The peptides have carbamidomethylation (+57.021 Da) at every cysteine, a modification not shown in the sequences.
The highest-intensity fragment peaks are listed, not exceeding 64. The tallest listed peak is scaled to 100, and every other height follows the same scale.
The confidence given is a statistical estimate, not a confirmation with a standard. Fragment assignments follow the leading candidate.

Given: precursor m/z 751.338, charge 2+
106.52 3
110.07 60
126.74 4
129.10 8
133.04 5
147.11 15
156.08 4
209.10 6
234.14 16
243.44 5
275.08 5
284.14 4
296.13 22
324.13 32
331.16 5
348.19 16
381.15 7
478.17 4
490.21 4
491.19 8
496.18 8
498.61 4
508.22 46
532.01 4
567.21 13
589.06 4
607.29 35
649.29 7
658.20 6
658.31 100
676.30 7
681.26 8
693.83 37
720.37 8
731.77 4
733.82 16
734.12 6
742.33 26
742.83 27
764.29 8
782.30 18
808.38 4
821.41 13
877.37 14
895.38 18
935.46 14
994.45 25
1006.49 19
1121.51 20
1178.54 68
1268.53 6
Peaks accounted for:
* 147.11 = y1+
* 234.14 = y2+
* 348.19 = y3+
* 508.22 = y4+
* 607.29 = y5+
* 720.37 = y6+
* 821.41 = y7+
* 935.46 = y8+
* 1006.49 = y9+
* 1121.51 = y10+
* 1178.54 = y11+
* 658.31 = y12++
* 693.83 = y13++
* 324.13 = b3+
* 381.15 = b4+
* 496.18 = b5+
* 567.21 = b6+
* 681.26 = b7+
* 782.30 = b8+
* 895.38 = b9+
* 994.45 = b10+
* 1268.53 = b12+
* 129.10 = y1-H2O+
* 331.16 = y3-NH3+
* 490.21 = y4-H2O+
* 491.19 = y4-NH3+
* 649.29 = y12-H2O++
* 478.17 = b5-H2O+
* 764.29 = b8-H2O+
* 877.37 = b9-H2O+
* 296.13 = a3+
* 742.33 = precursor-H2O++
* 742.83 = precursor-NH3++
* 209.10 = AH internal
* 275.08 = CN internal
* 110.07 = H immonium
* 133.04 = C(cam) immonium
Top candidate: N[Deamidated]AHGDANTIVCNSK (firm)
Mods: deamidation on N1
Matched intensity: 91%
Bond coverage: 13 of 13
Protein's organism: Homo sapiens
Precursor neutral mass: 1500.661 Da

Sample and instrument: The sample was sourced from Homo sapiens. Conditions of this sample: strain: HCA2-hTert; material: primary fibroblasts; genotype: wild type; treatment: heavy SILAC labeling (13C6 Arg, 13C6 Lys); time: 4 days of labeling; medium: SILAC MEM with 15% dialyzed FBS; setting: confluent quiescent culture; fraction: 2. Fragmentation: HCD.